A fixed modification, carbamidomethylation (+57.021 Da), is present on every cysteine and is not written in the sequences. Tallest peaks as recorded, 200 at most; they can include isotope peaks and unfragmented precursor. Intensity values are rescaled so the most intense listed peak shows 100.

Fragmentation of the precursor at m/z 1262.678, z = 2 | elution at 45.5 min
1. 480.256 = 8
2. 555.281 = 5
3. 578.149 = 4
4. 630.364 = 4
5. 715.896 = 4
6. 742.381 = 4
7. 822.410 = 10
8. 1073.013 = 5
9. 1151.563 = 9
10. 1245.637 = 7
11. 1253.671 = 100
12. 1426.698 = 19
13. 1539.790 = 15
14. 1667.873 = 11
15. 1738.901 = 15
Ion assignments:
* 480.256 = y4
* 822.410 = y7
* 1151.563 = y10
* 1426.698 = y12
* 1539.790 = y13
* 1667.873 = y14
* 1738.901 = y15
* 555.281 = b5-NH3
* 1253.671 = precursor-H2O++
Call: QSLKDLTAKLFQTIDNLDYAAR - 0.90
Theoretical neutral mass: 2523.3333 Da
Intensity explained: 88%
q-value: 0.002
Stretches of unproven order: Q1-T7, F11-Q12, T13-D15, N16-D18, Y19-R22

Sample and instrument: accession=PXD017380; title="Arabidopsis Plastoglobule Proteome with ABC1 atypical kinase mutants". Taxonomy: Arabidopsis thaliana. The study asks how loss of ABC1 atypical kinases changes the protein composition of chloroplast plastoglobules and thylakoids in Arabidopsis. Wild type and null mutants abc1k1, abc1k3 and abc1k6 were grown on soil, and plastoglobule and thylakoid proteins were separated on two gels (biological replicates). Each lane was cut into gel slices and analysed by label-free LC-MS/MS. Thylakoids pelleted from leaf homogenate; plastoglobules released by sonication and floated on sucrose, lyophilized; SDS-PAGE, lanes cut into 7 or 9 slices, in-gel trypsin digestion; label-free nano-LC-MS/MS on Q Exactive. Sample conditions: strain: Col-0; time: 2.5 weeks growth; medium: soil, 16 hour photoperiod. Digestion was done with trypsin. Which instrument? Q Exactive.